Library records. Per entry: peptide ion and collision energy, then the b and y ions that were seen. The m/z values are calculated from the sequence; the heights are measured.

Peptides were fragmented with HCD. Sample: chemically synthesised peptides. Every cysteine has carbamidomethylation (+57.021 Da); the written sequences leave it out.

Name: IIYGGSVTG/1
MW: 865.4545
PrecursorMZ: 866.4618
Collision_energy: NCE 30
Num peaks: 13
177.0870 24 y2
227.1754 100 b2
276.1554 11 y3
390.2387 26 b3
420.2089 5 y5
447.2602 19 b4
477.2303 16 y6
504.2816 20 b5
591.3137 35 b6
640.2937 50 y7
690.3821 11 b7
753.3777 2 y8
791.4298 11 b8

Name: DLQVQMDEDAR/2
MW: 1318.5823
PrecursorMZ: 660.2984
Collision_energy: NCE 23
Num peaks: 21
175.1190 3 y1
229.1183 20 b2
246.1561 9 y2
357.1768 72 b3
361.1830 5 y3
432.6794 3 y7^2+
456.2453 35 b4
482.2137 2 y8^2+
490.2256 6 y4
546.2429 40 y9^2+
584.3038 10 b5
602.7850 4 y10^2+
605.2526 26 y5
715.3444 8 b6
736.2930 49 y6
830.3713 1 b7
864.3516 100 y7
959.4139 2 b8
963.4200 82 y8
1074.4408 5 b9
1091.4786 17 y9

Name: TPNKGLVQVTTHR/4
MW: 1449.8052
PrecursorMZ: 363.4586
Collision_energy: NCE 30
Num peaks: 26
156.5926 5 y2^2+
175.1190 35 y1
199.1077 4 b2
207.1164 6 y3^2+
257.6403 10 y4^2+
307.1745 5 y5^2+
312.1779 31 y2
355.7134 3 b7^2+
371.2037 4 y6^2+
413.2256 60 y3
419.7427 2 b8^2+
420.7379 4 y7^2+
441.2456 3 b4
450.5931 3 y12^3+
498.2671 4 b5
514.2732 100 y4
569.8382 5 y10^2+
611.3511 8 b6
613.3416 51 y5
626.8597 4 y11^2+
710.4196 4 b7
741.4002 19 y6
838.4781 3 b8
840.4686 6 y7
953.5527 2 y8
1010.5742 5 y9

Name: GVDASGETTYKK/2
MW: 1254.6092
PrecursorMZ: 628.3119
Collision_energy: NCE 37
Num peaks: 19
147.1128 15 y1
157.0972 87 b2
272.1241 100 b3
275.2078 33 y2
343.1612 9 b4
413.7189 3 y7^2+
430.1932 4 b5
438.2711 26 y3
457.2349 16 y8^2+
492.7535 8 y9^2+
539.3188 17 y4
550.2669 8 y10^2+
616.2573 1 b7
640.3665 27 y5
769.4091 8 y6
826.4305 44 y7
913.4625 65 y8
984.4996 27 y9
1099.5266 48 y10

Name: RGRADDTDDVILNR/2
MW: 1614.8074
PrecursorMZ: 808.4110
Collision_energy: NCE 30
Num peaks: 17
175.1190 39 y1
370.2310 11 b3
501.7154 11 b9^2+
556.2950 78 b5
607.7916 6 b11^2+
614.3984 89 y5
671.3220 39 b6
701.8497 11 y12^2+
721.3552 17 b13^2+
729.4254 100 y6
730.3604 50 y13^2+
887.3966 50 b8
945.5000 56 y8
1002.4235 28 b9
1060.5270 67 y9
1246.5909 6 y11
1441.7030 6 b13

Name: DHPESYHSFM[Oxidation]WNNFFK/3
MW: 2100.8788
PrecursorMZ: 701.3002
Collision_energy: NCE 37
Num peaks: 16
147.1128 15 y1
253.0931 100 b2
294.1812 15 y2
350.1459 2 b3
433.6750 2 b7^2+
441.2496 5 y3
477.1910 4 b8^2+
555.2925 3 y4
566.2205 2 b5
624.2429 2 b10^2+
669.3355 5 y5
729.2839 3 b6
774.3041 2 b12^2+
812.3561 1 y12^2+
855.4148 3 y6
1236.5507 3 y9

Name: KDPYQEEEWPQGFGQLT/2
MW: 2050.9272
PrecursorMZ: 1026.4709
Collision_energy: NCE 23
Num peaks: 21
120.0655 3 y1
233.1496 8 y2
244.1292 8 b2
418.2296 7 y4
504.2453 6 b4
565.2980 4 y5
622.3195 16 y6
632.3038 7 b5
744.3255 5 b12^2+
750.3781 3 y7
761.3464 10 b6
817.8597 7 b13^2+
846.3704 7 b14^2+
847.4308 100 y8
890.3890 12 b7
910.3997 34 b15^2+
966.9418 59 b16^2+
1019.4316 20 b8
1033.5101 19 y9
1205.5110 72 b9
1430.6223 10 b11